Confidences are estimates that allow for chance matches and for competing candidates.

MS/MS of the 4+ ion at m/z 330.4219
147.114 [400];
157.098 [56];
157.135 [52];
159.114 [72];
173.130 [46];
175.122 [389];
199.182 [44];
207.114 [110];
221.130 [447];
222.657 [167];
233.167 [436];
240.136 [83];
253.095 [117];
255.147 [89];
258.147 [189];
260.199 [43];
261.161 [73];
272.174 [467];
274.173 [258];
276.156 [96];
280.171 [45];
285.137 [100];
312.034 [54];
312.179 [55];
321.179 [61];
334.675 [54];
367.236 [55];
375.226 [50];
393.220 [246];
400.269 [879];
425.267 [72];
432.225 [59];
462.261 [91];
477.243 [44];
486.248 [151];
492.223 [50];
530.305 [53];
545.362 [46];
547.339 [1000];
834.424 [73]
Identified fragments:
m/z 147.114: y1 +K
m/z 276.156: y2 +E
m/z 375.226: y3 +V
m/z 462.261: y4 +S
m/z 834.424: y7 +DKE
m/z 486.248: y8(2+) +H
m/z 258.147: y2-H2O
m/z 477.243: y8-H2O(2+)
m/z 173.130: a2
Shortlist:
1. VTFHDKESVEK 0.99
Mods: none; Chemical formula: C58H91N15O20; Precursor error: +1.5 ppm; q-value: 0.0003; Precursor neutral mass: 1317.658 Da; Order taken from the database: V1-F3, D5-E7

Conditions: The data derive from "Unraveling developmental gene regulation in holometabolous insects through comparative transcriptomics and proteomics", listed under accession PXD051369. Source organism: Bombyx mori. Experimental condition: material: whole animal; time: egg, freshly laid (white); stage: egg. The digestion used trypsin. Spectra from Orbitrap Exploris 480, fragmentation method HCD.